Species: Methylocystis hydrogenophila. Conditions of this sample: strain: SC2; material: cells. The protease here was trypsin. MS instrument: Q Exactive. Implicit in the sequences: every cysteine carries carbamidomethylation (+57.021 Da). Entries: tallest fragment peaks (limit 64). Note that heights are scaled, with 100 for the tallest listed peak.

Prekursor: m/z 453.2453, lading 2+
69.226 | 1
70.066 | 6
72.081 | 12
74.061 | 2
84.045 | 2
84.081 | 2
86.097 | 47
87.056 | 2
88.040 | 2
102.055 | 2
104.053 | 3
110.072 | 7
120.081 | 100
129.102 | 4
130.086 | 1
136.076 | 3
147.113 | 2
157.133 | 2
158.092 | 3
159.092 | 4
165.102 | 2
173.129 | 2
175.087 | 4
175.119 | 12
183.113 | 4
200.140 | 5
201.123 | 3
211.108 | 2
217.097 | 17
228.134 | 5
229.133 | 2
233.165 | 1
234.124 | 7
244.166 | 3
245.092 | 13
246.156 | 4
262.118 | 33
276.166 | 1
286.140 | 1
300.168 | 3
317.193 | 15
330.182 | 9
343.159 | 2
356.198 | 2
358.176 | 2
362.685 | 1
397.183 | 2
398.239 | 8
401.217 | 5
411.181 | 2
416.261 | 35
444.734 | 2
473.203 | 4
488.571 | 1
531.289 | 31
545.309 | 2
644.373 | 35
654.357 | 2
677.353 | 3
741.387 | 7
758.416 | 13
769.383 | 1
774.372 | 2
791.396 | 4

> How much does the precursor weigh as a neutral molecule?
Mass (neutral) 904.476 Da, computed as (m/z − 1.00728) × 2.

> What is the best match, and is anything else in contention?
FNLDVAAR
Assignment confidence: confident
Also possible: none in contention

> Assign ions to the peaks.
175.12 -> y1 | 246.16 -> y2 | 317.19 -> y3 | 416.26 -> y4 | 531.29 -> y5 | 644.37 -> y6 | 758.42 -> y7 | 262.12 -> b2 | 158.09 -> y1-NH3 | 300.17 -> y3-NH3 | 741.39 -> y7-NH3 | 245.09 -> b2-NH3 | 358.18 -> b3-NH3 | 473.20 -> b4-NH3 | 234.12 -> a2 | 444.73 -> p-NH3^2+ | 200.14 -> internal NL-CO | 228.13 -> internal NL | 286.14 -> internal DVA | 343.16 -> internal NLD | 72.08 -> V immonium | 86.10 -> L/I immonium | 87.06 -> N immonium | 88.04 -> D immonium | 120.08 -> F immonium

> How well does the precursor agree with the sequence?
With a calculated m/z of 453.2456, the error comes to -0.7 ppm.

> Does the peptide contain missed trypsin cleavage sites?
Zero missed sites.

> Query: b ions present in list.
b2.